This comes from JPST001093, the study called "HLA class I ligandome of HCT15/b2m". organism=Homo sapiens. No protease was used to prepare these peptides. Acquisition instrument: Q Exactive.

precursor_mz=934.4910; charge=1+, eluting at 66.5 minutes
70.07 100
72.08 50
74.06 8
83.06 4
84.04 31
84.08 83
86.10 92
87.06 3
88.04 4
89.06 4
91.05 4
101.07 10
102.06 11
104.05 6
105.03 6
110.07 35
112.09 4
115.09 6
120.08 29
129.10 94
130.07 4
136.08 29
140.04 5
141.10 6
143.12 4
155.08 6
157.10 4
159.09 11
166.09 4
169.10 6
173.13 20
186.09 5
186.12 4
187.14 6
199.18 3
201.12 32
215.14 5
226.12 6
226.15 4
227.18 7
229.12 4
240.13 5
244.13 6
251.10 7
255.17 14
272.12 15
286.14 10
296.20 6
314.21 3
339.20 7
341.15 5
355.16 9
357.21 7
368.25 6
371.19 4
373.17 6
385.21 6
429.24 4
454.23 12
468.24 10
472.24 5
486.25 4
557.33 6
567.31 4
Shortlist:
1) SLLDGVVTM	0.98
Mods: none | Theoretical neutral mass: 933.4841 Da | Error: -0.4 ppm | Matched intensity: 31% | Bonds covered: 5 of 8 | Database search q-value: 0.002 | Protein's organism: Homo sapiens | Order not fixed by the main ion series: S1-L2, T8-M9
Identified fragments:
* 72.08 = immonium V
* 74.06 = immonium T
* 86.10 = immonium L/I
* 88.04 = immonium D
* 104.05 = immonium M
* 173.13 = a2
* 201.12 = b2
* 251.10 = y2
* 272.12 = internal DGV
* 286.14 = internal LDG
* 314.21 = b3
* 357.21 = internal GVVT
* 371.19 = internal DGVV
* 385.21 = internal LDGV
* 429.24 = b4
* 468.24 = b5-H2O
* 486.25 = b5
* 567.31 = b6-H2O